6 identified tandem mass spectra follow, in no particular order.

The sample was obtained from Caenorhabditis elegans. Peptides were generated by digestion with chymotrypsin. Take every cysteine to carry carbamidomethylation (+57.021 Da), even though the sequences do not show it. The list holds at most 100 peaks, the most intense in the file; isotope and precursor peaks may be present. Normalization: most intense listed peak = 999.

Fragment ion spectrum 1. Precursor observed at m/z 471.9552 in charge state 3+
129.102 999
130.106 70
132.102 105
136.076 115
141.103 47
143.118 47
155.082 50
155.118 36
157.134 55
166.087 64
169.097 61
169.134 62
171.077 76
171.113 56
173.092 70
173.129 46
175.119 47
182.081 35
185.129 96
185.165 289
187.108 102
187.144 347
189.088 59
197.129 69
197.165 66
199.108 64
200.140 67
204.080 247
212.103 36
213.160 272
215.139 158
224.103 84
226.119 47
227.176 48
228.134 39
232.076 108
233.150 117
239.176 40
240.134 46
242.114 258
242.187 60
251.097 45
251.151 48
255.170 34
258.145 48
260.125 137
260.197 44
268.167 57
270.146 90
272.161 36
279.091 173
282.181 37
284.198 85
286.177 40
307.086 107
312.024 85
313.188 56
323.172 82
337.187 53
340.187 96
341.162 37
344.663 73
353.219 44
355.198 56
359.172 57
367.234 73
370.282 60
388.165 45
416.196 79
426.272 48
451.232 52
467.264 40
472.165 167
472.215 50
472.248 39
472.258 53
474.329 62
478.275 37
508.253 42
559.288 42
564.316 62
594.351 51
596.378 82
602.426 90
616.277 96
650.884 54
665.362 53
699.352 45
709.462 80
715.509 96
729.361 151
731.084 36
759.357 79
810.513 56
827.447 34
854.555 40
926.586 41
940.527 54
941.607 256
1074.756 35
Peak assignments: 132.102: y(1), 233.150: y(2), 474.329: y(4), 602.426: y(5), 715.509: y(6), 941.607: y(8), 650.884: y(11)++, 242.187: b(2), 699.352: b(6), 940.527: b(8), 215.139: y(2)-H2O
Top candidate: IKCAPEIKKITL
Certainty: high
Precursor mass error: +0.9 ppm

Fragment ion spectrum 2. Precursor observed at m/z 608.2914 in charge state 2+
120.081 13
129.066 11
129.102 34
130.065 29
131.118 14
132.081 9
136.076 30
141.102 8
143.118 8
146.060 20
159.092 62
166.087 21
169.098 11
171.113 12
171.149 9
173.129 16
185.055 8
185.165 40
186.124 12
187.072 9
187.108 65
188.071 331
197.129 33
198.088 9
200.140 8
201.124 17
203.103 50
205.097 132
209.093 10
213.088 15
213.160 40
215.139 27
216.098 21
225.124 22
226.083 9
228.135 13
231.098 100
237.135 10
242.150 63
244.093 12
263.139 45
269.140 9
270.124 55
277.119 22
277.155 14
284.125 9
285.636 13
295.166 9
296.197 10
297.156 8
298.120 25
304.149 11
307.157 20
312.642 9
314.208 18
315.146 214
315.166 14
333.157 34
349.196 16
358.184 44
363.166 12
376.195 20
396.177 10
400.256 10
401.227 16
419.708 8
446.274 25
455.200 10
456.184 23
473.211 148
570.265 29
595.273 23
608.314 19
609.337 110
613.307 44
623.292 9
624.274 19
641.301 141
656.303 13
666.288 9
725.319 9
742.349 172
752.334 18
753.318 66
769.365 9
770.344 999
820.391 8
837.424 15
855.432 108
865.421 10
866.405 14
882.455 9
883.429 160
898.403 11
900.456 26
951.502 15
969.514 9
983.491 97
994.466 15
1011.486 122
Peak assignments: 205.097: y(1), 333.157: y(2), 358.184: b(3), 473.211: b(4), 570.265: b(5), 285.636: b(5)++, 641.301: b(6), 770.344: b(7), 883.429: b(8), 1011.486: b(9), 315.146: y(2)-H2O, 185.055: b(2)-NH3, 455.200: b(4)-H2O, 456.184: b(4)-NH3, 277.119: b(5)-NH3++, 623.292: b(6)-H2O, 624.274: b(6)-NH3, 312.642: b(6)-NH3++, 752.334: b(7)-H2O, 753.318: b(7)-NH3, 865.421: b(8)-H2O, 866.405: b(8)-NH3, 994.466: b(9)-NH3, 613.307: a(6), 742.349: a(7), 855.432: a(8), 983.491: a(9), 141.102: PA-CO internal, 169.098: PA internal, 213.088: DP internal, 242.150: IQ internal, 284.125: DPA internal, 159.092: imm. W
Top candidate: NSRDPAEIQW
Certainty: very high
Precursor mass error: +0.2 ppm

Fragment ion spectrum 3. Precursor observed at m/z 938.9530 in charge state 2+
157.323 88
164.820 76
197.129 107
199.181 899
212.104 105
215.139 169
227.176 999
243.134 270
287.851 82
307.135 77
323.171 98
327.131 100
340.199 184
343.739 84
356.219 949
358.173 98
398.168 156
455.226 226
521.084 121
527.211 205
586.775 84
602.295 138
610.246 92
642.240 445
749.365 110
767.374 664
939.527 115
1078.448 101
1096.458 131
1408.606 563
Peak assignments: 767.374: y(6), 1408.606: y(12), 227.176: b(2), 356.219: b(3), 749.365: y(6)-H2O, 199.181: a(2), 212.104: PN internal, 215.139: IE-CO internal, 243.134: IE internal, 327.131: PDN internal, 340.199: PNK internal, 358.173: NKD internal, 398.168: PDNA internal, 455.226: DPNK internal, 527.211: PDNAE internal, 602.295: PNKDF internal, 642.240: PDNAED internal
Top candidate: LIEIPDNAEDPNKDFF
Certainty: high
Precursor mass error: +1.3 ppm

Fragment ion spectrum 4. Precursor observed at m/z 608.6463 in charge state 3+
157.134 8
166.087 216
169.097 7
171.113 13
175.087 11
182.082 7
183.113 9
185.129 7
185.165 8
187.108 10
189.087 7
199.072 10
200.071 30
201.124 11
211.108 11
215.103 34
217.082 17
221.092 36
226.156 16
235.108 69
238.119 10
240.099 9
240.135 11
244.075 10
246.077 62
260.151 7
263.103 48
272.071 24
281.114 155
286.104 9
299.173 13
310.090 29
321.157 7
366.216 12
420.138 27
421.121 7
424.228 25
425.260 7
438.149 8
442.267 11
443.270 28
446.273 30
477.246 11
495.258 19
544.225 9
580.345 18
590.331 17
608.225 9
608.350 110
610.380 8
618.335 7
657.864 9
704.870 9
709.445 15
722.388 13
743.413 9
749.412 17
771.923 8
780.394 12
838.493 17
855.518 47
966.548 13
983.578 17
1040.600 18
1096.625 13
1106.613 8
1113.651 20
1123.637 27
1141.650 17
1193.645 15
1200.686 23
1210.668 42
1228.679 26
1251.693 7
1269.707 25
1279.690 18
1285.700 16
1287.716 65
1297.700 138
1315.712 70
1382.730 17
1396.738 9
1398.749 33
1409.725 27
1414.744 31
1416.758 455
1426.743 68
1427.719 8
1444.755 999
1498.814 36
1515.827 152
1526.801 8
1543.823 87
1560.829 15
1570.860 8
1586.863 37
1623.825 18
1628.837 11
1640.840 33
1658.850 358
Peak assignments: 166.087: y(1), 281.114: y(2), 855.518: b(7), 983.578: b(8), 1040.600: b(9), 1141.650: b(10), 1228.679: b(11), 1315.712: b(12), 1444.755: b(13), 1543.823: b(14), 1658.850: b(15), 263.103: y(2)-H2O, 610.380: b(5)-NH3, 709.445: b(6)-NH3, 838.493: b(7)-NH3, 966.548: b(8)-NH3, 1123.637: b(10)-H2O, 1210.668: b(11)-H2O, 1297.700: b(12)-H2O, 1426.743: b(13)-H2O, 1427.719: b(13)-NH3, 1526.801: b(14)-NH3, 1640.840: b(15)-H2O, 1113.651: a(10), 1200.686: a(11), 1287.716: a(12), 1416.758: a(13), 1515.827: a(14), 187.108: VD-CO internal, 189.087: TS internal, 199.072: SE-H2O internal, 215.103: VD internal, 217.082: SE internal
Top candidate: SKRRVVEQGTSSEVDF
Certainty: very high
Precursor mass error: -0.1 ppm

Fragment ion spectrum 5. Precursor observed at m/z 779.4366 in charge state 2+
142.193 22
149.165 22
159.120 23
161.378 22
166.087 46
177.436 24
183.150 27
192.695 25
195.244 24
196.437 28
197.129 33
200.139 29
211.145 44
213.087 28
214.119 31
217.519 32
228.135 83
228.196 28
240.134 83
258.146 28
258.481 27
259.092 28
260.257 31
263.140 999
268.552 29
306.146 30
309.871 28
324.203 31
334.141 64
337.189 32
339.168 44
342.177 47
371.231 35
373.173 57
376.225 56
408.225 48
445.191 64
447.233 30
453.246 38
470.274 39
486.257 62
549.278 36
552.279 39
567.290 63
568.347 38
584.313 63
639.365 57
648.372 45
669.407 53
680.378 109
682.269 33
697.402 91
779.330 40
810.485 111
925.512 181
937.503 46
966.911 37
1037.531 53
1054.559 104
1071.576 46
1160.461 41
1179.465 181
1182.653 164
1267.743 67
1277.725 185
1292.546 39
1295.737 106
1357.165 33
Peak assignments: 166.087: y(1), 263.140: y(2), 376.225: y(3), 470.274: b(4), 584.313: b(5), 697.402: b(6), 810.485: b(7), 925.512: b(8), 1054.559: b(9), 1182.653: b(10), 1295.737: b(11), 648.372: b(11)++, 1071.576: y(9)-NH3, 324.203: b(3)-H2O, 453.246: b(4)-NH3, 567.290: b(5)-NH3, 680.378: b(6)-NH3, 1037.531: b(9)-NH3, 1277.725: b(11)-H2O, 639.365: b(11)-H2O++, 669.407: a(6), 1267.743: a(11), 183.150: LP-CO internal, 200.139: VQ-CO internal, 211.145: LP internal, 214.119: NV internal, 228.135: VQ internal, 240.134: EK-H2O internal, 258.146: EK internal, 342.177: NVQ internal, 371.231: EKL internal, 373.173: DEK internal, 486.257: IDEK internal
Top candidate: KNVQNIIDEKLPF
Certainty: very high
Precursor mass error: +1.5 ppm

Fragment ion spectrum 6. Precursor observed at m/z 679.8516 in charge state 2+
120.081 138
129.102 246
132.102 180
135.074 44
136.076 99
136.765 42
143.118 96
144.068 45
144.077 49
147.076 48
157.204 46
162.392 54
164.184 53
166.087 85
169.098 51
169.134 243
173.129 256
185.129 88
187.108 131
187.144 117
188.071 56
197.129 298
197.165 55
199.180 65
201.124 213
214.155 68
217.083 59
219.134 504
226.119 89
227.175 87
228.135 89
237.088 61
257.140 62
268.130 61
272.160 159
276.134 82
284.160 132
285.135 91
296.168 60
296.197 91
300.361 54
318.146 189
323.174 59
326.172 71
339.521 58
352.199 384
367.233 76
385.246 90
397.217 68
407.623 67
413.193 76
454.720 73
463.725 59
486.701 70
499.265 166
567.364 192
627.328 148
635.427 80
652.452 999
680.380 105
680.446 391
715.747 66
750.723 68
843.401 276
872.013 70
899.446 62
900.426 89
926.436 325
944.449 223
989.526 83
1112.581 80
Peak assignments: 132.102: y(1), 219.134: y(2), 352.199: b(3), 499.265: b(4), 627.328: b(5), 843.401: b(7), 944.449: b(8), 201.124: y(2)-H2O, 197.129: b(2)-H2O, 926.436: b(8)-H2O, 463.725: b(8)-H2O++, 187.144: a(2), 284.160: PVS internal, 413.193: HFQ internal, 120.081: imm. F
Top candidate: TIHFQTDTPVSL
Certainty: very high
Precursor mass error: +0.6 ppm